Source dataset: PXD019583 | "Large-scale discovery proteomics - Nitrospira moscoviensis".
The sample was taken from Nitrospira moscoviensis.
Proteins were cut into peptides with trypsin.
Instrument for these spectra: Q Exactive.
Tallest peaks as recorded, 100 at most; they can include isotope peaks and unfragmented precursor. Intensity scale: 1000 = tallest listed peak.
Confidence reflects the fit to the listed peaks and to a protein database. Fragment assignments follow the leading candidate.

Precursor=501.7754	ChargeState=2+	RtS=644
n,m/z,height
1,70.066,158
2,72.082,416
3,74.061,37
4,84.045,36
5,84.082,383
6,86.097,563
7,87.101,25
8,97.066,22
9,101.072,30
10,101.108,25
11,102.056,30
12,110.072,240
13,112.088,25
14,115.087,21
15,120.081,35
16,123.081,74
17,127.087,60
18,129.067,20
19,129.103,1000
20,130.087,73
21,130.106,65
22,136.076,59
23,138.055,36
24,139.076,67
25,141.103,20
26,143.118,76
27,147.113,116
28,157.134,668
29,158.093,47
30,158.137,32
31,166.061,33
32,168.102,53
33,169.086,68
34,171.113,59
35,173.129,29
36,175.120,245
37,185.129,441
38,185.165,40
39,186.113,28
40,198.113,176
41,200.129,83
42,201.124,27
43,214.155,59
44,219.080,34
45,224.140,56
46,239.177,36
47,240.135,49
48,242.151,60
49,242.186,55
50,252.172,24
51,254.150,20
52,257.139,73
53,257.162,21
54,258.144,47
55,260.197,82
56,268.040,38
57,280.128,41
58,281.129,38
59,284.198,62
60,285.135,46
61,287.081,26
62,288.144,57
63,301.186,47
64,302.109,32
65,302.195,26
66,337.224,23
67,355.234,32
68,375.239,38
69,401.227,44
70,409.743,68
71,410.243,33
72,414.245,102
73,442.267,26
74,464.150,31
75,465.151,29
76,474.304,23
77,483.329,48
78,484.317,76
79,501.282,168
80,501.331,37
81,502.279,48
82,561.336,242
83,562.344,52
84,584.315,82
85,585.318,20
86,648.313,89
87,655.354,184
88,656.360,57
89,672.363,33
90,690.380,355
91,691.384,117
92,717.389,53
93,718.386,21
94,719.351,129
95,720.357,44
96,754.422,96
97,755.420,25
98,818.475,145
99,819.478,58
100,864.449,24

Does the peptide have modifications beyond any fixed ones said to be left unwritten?
Yes. Modification entry: oxidation on M5.

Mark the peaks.
157.134,a2
86.097,imm. L/I
185.129,b2
72.082,imm. V
175.120,y1
655.354,y7-CH4SO
70.066,imm. P
719.351,y7
414.245,y4
754.422,y8-CH4SO
648.313,y6
584.315,y6-CH4SO
284.198,b3
656.360,y7-CH4SO M+1
240.135,internal PAA
158.093,y1-NH3
720.357,y7 M+1
158.137,a2 M+1
355.234,b4
755.420,y8-CH4SO M+1
112.088,imm. R-NH3
87.101,imm. L/I M+1
337.224,b4-H2O
585.318,y6-CH4SO M+1

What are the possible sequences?
ALVAM[Oxidation]SPAAR (confidence 99%)
Likely interfering peptide: ALKESVSLR/2 at m/z 501.80, with b4 442.267, y4 474.304, y5 561.336, y6 690.380, y7 818.475